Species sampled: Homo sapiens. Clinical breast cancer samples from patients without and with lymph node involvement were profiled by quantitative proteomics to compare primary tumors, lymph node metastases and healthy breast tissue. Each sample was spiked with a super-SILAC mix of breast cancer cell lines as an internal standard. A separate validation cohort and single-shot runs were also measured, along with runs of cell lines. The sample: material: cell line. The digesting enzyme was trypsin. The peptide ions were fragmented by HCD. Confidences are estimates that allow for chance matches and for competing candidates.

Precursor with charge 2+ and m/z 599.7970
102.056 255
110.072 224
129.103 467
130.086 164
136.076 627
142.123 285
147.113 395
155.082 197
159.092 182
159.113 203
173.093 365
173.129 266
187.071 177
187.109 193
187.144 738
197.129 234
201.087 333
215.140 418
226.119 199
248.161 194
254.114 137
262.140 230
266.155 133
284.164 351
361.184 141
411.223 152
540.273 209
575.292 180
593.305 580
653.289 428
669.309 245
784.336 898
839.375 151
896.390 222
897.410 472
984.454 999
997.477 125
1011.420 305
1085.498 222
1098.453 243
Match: LTSLN[+0.9840]EEYTK (very high)
Share of listed intensity explained: 56% | Protein: DNA mismatch repair protein Msh2 (MSH2, P43246) | Neutral mass: 1197.579 Da
Peak annotations: y1 at 147.113, y2 at 248.161, y3 at 411.223, y4 at 540.273, y5 at 669.309, y6 at 784.336, y7 at 897.410, y8 at 984.454, y9 at 1085.498, b2 at 215.140, y1-H2O at 129.103, y1-NH3 at 130.086, b2-H2O at 197.129, b3-H2O at 284.164, a2 at 187.144, imm(E) at 102.056, imm(Y) at 136.076